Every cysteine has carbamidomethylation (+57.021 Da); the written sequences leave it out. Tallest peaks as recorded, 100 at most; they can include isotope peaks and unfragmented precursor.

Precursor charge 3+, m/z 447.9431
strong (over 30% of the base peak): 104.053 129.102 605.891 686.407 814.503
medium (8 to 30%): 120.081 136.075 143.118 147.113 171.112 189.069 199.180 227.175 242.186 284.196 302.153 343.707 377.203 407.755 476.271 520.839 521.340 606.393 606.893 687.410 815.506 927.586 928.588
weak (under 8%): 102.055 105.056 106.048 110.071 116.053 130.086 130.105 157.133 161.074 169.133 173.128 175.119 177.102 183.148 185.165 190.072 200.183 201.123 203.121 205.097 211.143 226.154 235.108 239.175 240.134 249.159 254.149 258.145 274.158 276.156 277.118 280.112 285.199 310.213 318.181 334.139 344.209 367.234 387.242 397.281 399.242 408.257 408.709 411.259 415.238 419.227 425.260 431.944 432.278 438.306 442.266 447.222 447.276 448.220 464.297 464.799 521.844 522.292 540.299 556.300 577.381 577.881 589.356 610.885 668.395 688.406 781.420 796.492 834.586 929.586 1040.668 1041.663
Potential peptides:
#1 MGIIIKPLVTEK, very likely, 90%
#2 MGIIIKPIVTEK, long shot, 10%
Modifications: none
Formula: C62H112N14O16S
Theoretical neutral mass: 1340.8101 Da
Mass error: -2.0 ppm
Share of listed intensity explained: 86%
Bond coverage: 11 of 11
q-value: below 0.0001
Precursor neutral mass: 1340.807 Da
Order not shown by the fragments: none
Interpreted peaks, assuming the first: 104.053 = imm(M) | 129.102 = y1-18 | 686.407 = y6 | 605.891 = y11^2+ | 814.503 = y7 | 606.393 = y11^2+ isotope | 284.196 = internal GII | 520.839 = y9^2+ | 927.586 = y8 | 687.410 = y6 isotope | 199.180 = internal II-28 | 189.069 = b2 | 343.707 = y6^2+ | 143.118 = internal GI-28 | 147.113 = y1 | 815.506 = y7 isotope | 521.340 = y9^2+ isotope | 302.153 = b3 | 407.755 = y7^2+ | 242.186 = internal IK | 377.203 = y3 | 171.112 = internal GI | 928.588 = y8 isotope | 227.175 = internal II | 476.271 = y4 | 606.893 = y11^2+ 2nd isotope | 130.086 = y1-17 | 577.381 = y10^2+ | 1040.668 = y9 | 161.074 = a2 | 589.356 = y5 | 102.055 = imm(E) | 464.297 = y8^2+ | 408.257 = y7^2+ isotope | 415.238 = b4 | 668.395 = y6-18 | 577.881 = y10^2+ isotope | 276.156 = y2 | 344.209 = y6^2+ isotope | 397.281 = internal GIII | 258.145 = y2-18 | 183.148 = internal PL-28 | 105.056 = imm(M) isotope | 540.299 = internal PLVTE | 387.242 = a4 | 521.844 = y9^2+ 2nd isotope | 211.143 = internal PL | 796.492 = y7-18 | 130.105 = y1-18 isotope | 1041.663 = y9 isotope | 310.213 = internal PLV | 464.799 = y8^2+ isotope | 285.199 = internal GII isotope | 274.158 = a3 | 173.128 = internal VT-28 | 411.259 = internal PLVT | 438.306 = internal KPLV | 200.183 = internal II-28 isotope | 190.072 = b2 isotope | 399.242 = y7-17^2+ | 226.154 = internal KP | 929.586 = y8 2nd isotope | 201.123 = internal VT | 442.266 = prec-17^3+

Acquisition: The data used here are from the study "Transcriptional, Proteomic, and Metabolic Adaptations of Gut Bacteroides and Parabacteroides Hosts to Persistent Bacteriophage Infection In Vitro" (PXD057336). The proteins had been digested by trypsin. Acquisition details: instrument Orbitrap Exploris 480, fragmentation HCD.